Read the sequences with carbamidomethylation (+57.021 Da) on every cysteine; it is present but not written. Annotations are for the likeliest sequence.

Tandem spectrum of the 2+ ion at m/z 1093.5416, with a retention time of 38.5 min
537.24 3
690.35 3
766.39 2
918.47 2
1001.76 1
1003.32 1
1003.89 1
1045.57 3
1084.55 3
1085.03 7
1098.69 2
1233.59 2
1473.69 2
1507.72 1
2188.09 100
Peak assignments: y9 (1045.57), y15 (1507.72), b7 (766.39), prec-H2O²⁺ (1084.55), prec-NH3²⁺ (1085.03)
Top candidate: IAMLSYSSGSSGKGDEVDKVR
Posterior probability: 0.60
Observed mass: 2185.069 Da

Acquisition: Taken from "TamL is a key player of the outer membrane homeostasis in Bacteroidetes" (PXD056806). Species of origin: Flavobacterium johnsoniae. The study asks what the TamA-like lipoprotein TamL does in the Bacteroidota Flavobacterium johnsoniae, using an IPTG-controlled TamL depletion strain. Cells were grown with IPTG (TamL expressed) or without it (TamL depleted), and outer membrane fractions and outer membrane vesicles were compared by label-free proteomics, with lipidomics and pull-downs as further analyses. Experimental condition: medium: CYE medium. Proteins were subjected to digestion with trypsin. The instrument used was timsTOF Pro.